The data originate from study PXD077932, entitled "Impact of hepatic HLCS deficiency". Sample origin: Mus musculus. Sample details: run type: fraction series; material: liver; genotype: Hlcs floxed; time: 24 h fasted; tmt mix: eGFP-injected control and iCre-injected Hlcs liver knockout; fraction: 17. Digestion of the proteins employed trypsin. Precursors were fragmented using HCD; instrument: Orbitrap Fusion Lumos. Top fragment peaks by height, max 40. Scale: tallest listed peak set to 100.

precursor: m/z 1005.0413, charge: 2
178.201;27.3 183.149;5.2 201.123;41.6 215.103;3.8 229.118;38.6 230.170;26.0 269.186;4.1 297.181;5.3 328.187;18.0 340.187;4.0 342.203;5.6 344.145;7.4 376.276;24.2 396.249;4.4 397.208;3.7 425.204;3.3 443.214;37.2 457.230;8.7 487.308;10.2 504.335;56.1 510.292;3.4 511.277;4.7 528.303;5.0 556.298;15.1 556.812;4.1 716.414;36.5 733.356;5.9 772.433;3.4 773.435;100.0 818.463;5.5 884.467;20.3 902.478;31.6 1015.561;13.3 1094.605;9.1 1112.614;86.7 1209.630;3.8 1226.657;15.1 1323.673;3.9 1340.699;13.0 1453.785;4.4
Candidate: DIVDLLNNPLEGPDQK[TMT6plex]
Match confidence: very strong, 99%
Modifications: a TMT 6/10/11-plex tag on K16
Calculated mass: 2008.0680 Da
Precursor error: +0.0 ppm
Share of listed intensity explained: 88%
Backbone bonds with an ion: 13 of 15
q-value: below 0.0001
Assignments:
| m/z | ion |
|---|---|
| 376.276 | y(1) +K[TMT6plex] |
| 504.335 | y(2) +Q |
| 716.414 | y(4) +PD |
| 773.435 | y(5) +G |
| 902.478 | y(6) +E |
| 1015.561 | y(7) +L |
| 1112.614 | y(8) +P |
| 556.812 | y(8)(2+) |
| 1226.657 | y(9) +N |
| 1340.699 | y(10) +N |
| 1453.785 | y(11) +L |
| 229.118 | b(2) +DI |
| 328.187 | b(3) +V |
| 443.214 | b(4) +D |
| 556.298 | b(5) +L |
| 487.308 | y(2)-NH3 |
| 884.467 | y(6)-H2O |
| 1094.605 | y(8)-H2O |
| 1209.630 | y(9)-NH3 |
| 1323.673 | y(10)-NH3 |
| 425.204 | b(4)-H2O |
| 201.123 | a(2) |
| 528.303 | a(5) |
| 215.103 | int VD |
| 340.187 | int PLE |
| 342.203 | int DLL |
| 397.208 | int PLEG |
| 230.170 | whole tag |